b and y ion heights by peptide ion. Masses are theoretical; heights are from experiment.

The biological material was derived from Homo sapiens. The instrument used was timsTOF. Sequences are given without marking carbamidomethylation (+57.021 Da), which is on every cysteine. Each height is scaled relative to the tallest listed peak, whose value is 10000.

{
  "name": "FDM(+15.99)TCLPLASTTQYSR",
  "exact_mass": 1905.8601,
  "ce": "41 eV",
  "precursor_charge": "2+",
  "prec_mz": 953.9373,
  "mz": [425.214,654.321,671.216,784.300,842.400,1026.521,1065.474,1123.574,1354.602],
  "height": [10000,4053,8965,6812,7070,4312,2585,4741,5000],
  "ann": ["y3+","y5+","b5+","b6+","y7+","y9+","b9+","y10+","b12+"]
}

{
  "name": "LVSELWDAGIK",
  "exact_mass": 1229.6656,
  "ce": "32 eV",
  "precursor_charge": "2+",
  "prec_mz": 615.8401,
  "mz": [213.160,300.192,317.218,388.255,429.234,503.282,542.318,689.362,728.398,802.446,843.425,914.462,931.488,1018.520,1117.589],
  "height": [1099,706,1076,2018,1379,3833,796,4529,1222,2634,718,1245,953,10000,773],
  "ann": ["b2+","b3+","y3+","y4+","b4+","y5+","b5+","y6+","b6+","y7+","b7+","b8+","y8+","y9+","y10+"]
}

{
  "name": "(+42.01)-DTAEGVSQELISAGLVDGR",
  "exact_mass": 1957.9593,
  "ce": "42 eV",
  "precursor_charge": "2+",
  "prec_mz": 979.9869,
  "mz": [559.320,615.262,616.341,687.378,774.410,959.395,1072.479,1129.621,1500.802],
  "height": [6846,7720,10000,6738,8369,4021,7393,8369,4783],
  "ann": ["y5+","b6+","y6+","y7+","y8+","b9+","b10+","y11+","y15+"]
}

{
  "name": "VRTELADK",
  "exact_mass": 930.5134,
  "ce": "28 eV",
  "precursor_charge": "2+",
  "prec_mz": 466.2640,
  "mz": [256.177,262.140,333.177,357.224,446.261,486.267,575.304,599.351,670.388,676.351,785.415,832.452],
  "height": [630,2100,1459,188,518,4316,330,5776,7847,1031,10000,259],
  "ann": ["b2+","y2+","y3+","b3+","y4+","b4+","y5+","b5+","b6+","y6+","b7+","y7+"]
}

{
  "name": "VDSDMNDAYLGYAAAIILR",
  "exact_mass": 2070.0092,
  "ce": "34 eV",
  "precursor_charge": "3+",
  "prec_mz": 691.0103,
  "mz": [401.287,514.371,548.202,585.408,656.445,727.482,777.272,848.309,890.546,947.567,1011.372,1060.651,1124.456,1181.478,1223.715,1486.615],
  "height": [7031,2000,4324,7998,10000,5098,4194,5679,6323,8257,4065,2517,3999,3743,2388,3225],
  "ann": ["y3+","y4+","b5+","y5+","y6+","y7+","b7+","b8+","y8+","y9+","b9+","y10+","b10+","b11+","y11+","b14+"]
}

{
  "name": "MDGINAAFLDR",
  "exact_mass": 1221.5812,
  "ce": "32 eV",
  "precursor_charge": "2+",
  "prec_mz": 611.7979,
  "mz": [247.075,304.096,403.230,417.180,531.223,550.298,602.260,621.336,692.373,806.416,919.500,976.521,1091.548],
  "height": [8623,6514,10000,5322,4954,5322,7705,4128,4678,9634,8257,7339,6055],
  "ann": ["b2+","b3+","y3+","b4+","b5+","y4+","b6+","y5+","y6+","y7+","y8+","y9+","y10+"]
}

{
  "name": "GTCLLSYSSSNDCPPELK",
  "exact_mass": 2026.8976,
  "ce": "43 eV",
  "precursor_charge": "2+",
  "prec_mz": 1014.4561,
  "mz": [432.191,545.275,583.345,632.307,1059.478,1146.510,1233.542,1396.605,1445.567],
  "height": [10000,6924,9902,2886,7788,5190,4614,3845,4231],
  "ann": ["b4+","b5+","y5+","b6+","y9+","y10+","y11+","y12+","b13+"]
}

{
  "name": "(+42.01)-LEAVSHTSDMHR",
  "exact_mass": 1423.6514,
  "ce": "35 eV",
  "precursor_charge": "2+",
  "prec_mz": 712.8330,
  "mz": [285.145,356.182,443.218,455.250,645.277,679.341,746.325,780.389,867.421,883.384,970.416,1113.488,1140.521,1250.547,1269.564],
  "height": [9331,8569,6382,3618,8950,9429,6572,9619,7905,7144,7715,10000,3142,4094,4761],
  "ann": ["b2+","b3+","y3+","b4+","y5+","b6+","y6+","b7+","b8+","y7+","y8+","b10+","y10+","b11+","y11+"]
}

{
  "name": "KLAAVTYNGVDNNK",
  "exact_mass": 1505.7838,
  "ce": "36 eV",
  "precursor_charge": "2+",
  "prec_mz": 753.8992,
  "mz": [261.156,313.223,375.199,384.261,483.329,490.226,584.377,589.294,646.315],
  "height": [5112,4592,4443,6445,6074,10000,3481,9038,4963],
  "ann": ["y2+","b3+","y3+","b4+","b5+","y4+","b6+","y5+","y6+"]
}

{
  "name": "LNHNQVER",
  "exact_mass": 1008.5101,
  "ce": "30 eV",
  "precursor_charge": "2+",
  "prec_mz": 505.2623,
  "mz": [228.134,403.230,479.236,607.295,782.390,835.406,896.433],
  "height": [1622,3850,2712,1743,10000,3076,7505],
  "ann": ["b2+","y3+","b4+","b5+","y6+","b7+","y7+"]
}

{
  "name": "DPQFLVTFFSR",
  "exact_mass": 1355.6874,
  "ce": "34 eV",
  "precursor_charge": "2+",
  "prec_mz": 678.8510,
  "mz": [341.146,409.219,488.214,556.288,601.298,657.336,700.366,756.404,801.414,869.488,1016.556,1144.615],
  "height": [8589,5410,5176,5117,8823,10000,5825,8647,3411,6294,7939,3293],
  "ann": ["b3+","y3+","b4+","y4+","b5+","y5+","b6+","y6+","b7+","y7+","y8+","y9+"]
}

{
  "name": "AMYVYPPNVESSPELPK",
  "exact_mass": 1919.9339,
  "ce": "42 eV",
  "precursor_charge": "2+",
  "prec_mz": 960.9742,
  "mz": [366.148,465.217,583.345,628.280,725.333,757.409,1035.497,1196.616,1293.668],
  "height": [4424,3940,2910,3757,10000,5151,3394,2849,4182],
  "ann": ["b3+","b4+","y5+","b5+","b6+","y7+","b9+","y11+","y12+"]
}

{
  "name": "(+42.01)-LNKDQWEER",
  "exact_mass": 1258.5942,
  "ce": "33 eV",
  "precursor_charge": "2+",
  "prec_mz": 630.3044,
  "mz": [270.145,304.162,398.240,433.204,513.267,619.283,641.325,747.342,862.369,990.464,1085.490,1104.507],
  "height": [5518,7026,1887,3726,2925,5708,2217,7832,10000,2500,2029,7974],
  "ann": ["b2+","y2+","b3+","y3+","b4+","y4+","b5+","y5+","y6+","y7+","b8+","y8+"]
}